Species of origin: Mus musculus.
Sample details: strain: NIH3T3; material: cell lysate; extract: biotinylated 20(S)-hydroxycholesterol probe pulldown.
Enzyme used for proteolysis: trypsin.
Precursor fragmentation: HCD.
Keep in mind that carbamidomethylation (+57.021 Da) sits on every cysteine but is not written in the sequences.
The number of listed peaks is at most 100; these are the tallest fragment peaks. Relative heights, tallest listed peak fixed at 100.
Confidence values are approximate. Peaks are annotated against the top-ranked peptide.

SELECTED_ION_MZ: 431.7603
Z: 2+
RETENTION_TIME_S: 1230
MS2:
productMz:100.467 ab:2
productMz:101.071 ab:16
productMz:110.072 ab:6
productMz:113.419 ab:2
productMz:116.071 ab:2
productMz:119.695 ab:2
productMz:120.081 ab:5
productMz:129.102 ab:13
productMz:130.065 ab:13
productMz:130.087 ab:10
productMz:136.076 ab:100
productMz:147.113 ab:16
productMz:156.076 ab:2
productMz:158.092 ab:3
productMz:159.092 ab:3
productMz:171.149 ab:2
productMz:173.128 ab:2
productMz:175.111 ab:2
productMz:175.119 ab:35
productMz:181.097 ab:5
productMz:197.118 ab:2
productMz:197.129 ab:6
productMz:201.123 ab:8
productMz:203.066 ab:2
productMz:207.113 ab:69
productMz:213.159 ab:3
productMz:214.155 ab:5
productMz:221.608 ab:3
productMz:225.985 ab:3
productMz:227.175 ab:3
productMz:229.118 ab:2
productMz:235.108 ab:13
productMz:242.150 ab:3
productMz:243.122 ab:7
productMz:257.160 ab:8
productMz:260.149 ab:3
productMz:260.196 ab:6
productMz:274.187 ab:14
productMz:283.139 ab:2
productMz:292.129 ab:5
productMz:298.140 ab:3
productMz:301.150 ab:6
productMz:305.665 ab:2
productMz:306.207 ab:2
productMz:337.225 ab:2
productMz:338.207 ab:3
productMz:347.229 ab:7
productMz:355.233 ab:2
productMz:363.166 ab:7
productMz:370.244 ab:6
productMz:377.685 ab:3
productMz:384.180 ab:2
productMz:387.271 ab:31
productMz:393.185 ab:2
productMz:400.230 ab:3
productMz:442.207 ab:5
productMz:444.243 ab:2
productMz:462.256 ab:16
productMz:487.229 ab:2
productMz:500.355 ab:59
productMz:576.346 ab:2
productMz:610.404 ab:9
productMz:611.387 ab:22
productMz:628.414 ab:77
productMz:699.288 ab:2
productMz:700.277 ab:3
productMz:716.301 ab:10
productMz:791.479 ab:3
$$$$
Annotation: y1 = 175.119, y2 = 274.187, y3 = 387.271, y4 = 500.355, y5 = 628.414, y6 = 791.479, b2 = 235.108, b3 = 363.166, y1-NH3 = 158.092, y2-NH3 = 257.160, y3-NH3 = 370.244, y5-NH3 = 611.387, a2 = 207.113, LV internal = 213.159, QI-CO internal = 214.155, IL internal = 227.175, QI internal = 242.150, YQ internal = 292.129, QIL internal = 355.233, imm Q = 101.071, imm Y = 136.076
Peptide matches:
- AYQILVR: 0.99
Chemical formula: C40H67N11O10; Mass error: -1.4 ppm; Backbone bonds with an ion: 6 of 6; Protein: Hexokinase-2 (Hk2, O08528); Protein's organism: Mus musculus; Precursor neutral mass: 861.506 Da; Order not shown by the fragments: none